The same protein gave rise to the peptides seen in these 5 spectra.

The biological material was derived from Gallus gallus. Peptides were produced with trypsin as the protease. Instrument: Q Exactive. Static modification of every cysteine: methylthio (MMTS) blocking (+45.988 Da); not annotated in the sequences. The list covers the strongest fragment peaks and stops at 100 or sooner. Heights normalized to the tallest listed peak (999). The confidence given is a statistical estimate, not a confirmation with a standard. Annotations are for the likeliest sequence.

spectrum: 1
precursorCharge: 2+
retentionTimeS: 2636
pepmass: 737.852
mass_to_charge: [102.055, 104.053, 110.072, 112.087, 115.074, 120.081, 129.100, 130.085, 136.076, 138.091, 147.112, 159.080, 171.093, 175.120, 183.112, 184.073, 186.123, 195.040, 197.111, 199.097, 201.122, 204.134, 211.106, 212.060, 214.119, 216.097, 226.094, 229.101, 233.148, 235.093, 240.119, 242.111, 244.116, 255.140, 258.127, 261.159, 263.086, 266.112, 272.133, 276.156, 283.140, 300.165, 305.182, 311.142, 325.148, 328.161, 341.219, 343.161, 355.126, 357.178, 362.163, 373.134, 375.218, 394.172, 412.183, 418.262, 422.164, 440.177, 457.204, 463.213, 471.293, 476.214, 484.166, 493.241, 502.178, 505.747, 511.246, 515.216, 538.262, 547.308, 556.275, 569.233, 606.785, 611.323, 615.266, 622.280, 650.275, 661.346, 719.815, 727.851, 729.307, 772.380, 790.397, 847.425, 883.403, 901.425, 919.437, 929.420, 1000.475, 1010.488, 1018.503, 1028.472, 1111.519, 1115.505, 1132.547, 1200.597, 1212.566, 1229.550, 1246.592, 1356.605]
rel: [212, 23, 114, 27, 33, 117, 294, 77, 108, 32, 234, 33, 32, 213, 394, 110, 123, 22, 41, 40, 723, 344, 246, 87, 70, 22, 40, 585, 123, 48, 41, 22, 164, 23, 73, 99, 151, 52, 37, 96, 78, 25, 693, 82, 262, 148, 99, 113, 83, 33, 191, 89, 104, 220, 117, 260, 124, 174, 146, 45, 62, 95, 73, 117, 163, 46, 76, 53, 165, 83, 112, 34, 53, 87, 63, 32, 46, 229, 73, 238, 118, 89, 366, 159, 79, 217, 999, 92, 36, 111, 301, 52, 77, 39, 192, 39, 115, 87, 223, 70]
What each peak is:
mz,ion
147.112,y1
204.134,y2
305.182,y3
418.262,y4
547.308,y5
661.346,y6
790.397,y7
919.437,y8
1018.503,y9
1132.547,y10
1246.592,y11
343.161,b3
457.204,b4
556.275,b5
130.085,y1-17
186.123,y2-18
772.380,y7-18
901.425,y8-18
211.106,b2-18
325.148,b3-18
440.177,b4-17
538.262,b5-18
102.055,a1
201.122,a2
214.119,internal-VN
328.161,internal-VNN
355.126,internal-EEN-18
357.178,internal-NEI
373.134,internal-EEN
502.178,internal-EENE
Putative IDs:
* EVNNVEENEITGK: firm

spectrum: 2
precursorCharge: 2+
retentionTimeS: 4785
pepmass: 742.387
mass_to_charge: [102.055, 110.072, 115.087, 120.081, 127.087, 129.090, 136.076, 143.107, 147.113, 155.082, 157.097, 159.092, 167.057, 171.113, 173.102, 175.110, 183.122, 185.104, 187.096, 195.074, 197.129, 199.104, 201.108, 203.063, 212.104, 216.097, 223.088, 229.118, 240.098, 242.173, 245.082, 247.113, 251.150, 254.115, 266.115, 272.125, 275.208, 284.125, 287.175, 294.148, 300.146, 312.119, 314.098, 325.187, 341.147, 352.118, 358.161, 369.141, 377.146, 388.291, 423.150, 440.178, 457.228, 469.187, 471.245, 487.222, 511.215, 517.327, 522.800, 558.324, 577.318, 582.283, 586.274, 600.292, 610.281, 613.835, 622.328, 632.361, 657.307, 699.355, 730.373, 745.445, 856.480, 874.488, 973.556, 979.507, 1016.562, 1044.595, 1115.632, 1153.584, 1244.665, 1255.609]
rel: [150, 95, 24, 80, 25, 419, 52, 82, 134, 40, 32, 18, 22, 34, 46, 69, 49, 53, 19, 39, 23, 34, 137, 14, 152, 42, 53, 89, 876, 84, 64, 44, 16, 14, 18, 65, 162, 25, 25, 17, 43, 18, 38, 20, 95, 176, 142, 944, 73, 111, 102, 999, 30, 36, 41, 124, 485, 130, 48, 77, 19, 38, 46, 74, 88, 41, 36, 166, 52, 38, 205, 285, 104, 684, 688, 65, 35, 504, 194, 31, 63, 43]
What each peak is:
mz,ion
147.113,y1
275.208,y2
388.291,y3
632.361,y5
745.445,y6
874.488,y7
973.556,y8
1044.595,y9
522.800,y9(2+)
1115.632,y10
558.324,y10(2+)
1244.665,y11
240.098,b2
369.141,b3
440.178,b4
511.215,b5
610.281,b6
856.480,y7-18
613.835,y11-18(2+)
352.118,b3-17
423.150,b4-17
212.104,a2
341.147,a3
171.113,internal-AV
229.118,internal-VE
254.115,internal-EAA-18
272.125,internal-EAA
358.161,internal-ELD
457.228,internal-VELD
471.245,internal-LDEL
102.055,Imm-E
Putative IDs:
* [-17.0265]-QQEAAVELDELKK: firm

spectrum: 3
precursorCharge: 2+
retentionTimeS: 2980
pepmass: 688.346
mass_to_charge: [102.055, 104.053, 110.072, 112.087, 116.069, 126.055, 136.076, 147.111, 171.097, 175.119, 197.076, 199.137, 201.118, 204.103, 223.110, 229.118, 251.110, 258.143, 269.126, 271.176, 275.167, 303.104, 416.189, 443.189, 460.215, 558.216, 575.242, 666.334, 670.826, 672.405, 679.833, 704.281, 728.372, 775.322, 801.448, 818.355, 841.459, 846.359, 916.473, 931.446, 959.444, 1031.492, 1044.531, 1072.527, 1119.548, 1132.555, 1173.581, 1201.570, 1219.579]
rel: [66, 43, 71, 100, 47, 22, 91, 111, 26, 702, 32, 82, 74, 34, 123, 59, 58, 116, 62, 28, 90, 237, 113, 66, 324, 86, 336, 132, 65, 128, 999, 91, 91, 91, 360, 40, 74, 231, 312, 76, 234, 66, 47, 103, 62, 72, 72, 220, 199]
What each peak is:
mz,ion
175.119,y1
672.405,y6
801.448,y7
916.473,y8
1031.492,y9
1132.555,y10
1219.579,y11
460.215,b4
575.242,b5
704.281,b6
775.322,b7
846.359,b8
959.444,b9
1072.527,b10
1201.570,b11
443.189,b4-17
558.216,b5-17
931.446,a9
1044.531,a10
1173.581,a11
679.833,precursor-17(2+)
102.055,Imm-E
112.087,Imm-R-17
Putative IDs:
* RSTDDEAALLER: firm

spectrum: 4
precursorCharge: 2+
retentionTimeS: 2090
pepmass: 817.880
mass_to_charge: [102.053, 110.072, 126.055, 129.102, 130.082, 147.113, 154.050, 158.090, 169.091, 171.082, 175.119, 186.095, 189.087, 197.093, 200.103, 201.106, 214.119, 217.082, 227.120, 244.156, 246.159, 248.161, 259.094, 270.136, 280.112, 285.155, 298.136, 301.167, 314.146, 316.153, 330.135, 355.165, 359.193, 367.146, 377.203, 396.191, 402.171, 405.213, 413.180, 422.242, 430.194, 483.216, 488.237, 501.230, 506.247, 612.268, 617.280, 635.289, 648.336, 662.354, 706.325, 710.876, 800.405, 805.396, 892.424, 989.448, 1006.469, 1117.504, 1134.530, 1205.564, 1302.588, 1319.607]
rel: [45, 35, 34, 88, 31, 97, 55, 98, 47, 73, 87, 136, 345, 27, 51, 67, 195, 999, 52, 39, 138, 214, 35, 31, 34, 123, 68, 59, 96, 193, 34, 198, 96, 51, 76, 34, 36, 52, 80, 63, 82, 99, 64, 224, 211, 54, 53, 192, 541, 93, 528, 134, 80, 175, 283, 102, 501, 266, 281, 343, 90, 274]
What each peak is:
mz,ion
147.113,y1
248.161,y2
377.203,y3
506.247,y4
635.289,y5
706.325,y6
805.396,y7
892.424,y8
1006.469,y9
1134.530,y10
1205.564,y11
1319.607,y12
217.082,b2
316.153,b3
430.194,b4
501.230,b5
129.102,y1-18
359.193,y3-18
488.237,y4-18
617.280,y5-18
989.448,y9-17
1117.504,y10-17
1302.588,y12-17
298.136,b3-18
483.216,b5-18
612.268,b6-17
189.087,a2
200.103,internal-AQ
214.119,internal-VN
259.094,internal-EE
285.155,internal-VNA
314.146,internal-NAQ
Putative IDs:
* SEVNAQNSVAEEETK: firm

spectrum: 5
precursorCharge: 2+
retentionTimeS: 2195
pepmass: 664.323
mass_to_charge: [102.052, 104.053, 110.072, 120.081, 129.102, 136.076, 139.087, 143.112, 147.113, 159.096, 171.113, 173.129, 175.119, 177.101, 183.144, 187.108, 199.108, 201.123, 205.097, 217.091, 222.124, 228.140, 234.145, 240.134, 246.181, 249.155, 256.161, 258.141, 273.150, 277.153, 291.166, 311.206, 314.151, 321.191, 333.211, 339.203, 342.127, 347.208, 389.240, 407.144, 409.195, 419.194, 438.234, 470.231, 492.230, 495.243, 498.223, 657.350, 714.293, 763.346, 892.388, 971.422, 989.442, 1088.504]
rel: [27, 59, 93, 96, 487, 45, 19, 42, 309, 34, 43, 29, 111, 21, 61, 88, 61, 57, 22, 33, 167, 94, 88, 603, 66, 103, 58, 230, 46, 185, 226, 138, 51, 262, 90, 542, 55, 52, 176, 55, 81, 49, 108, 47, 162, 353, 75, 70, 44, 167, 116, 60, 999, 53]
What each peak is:
mz,ion
147.113,y1
492.230,y4
763.346,y7
892.388,y8
989.442,y9
1088.504,y10
240.134,b2
339.203,b3
129.102,y1-18
258.141,y2-18
222.124,b2-18
321.191,b3-18
311.206,a3
187.108,internal-VS
342.127,internal-PED
498.223,internal-PEDGV
Putative IDs:
* [-17.0265]-QKVPEDGVSEEK: firm

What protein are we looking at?
Caldesmon (CALD1, P12957).

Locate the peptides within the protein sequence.
SEVNAQNSVAEEETK (66-80), RSTDDEAALLER (81-92), EVNNVEENEITGK (130-142), QQEAAVELDELKK (517-529), QKVPEDGVSEEK (579-590).

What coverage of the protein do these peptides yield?
The peptides cover 65 of the 771 residues, i.e. 8%.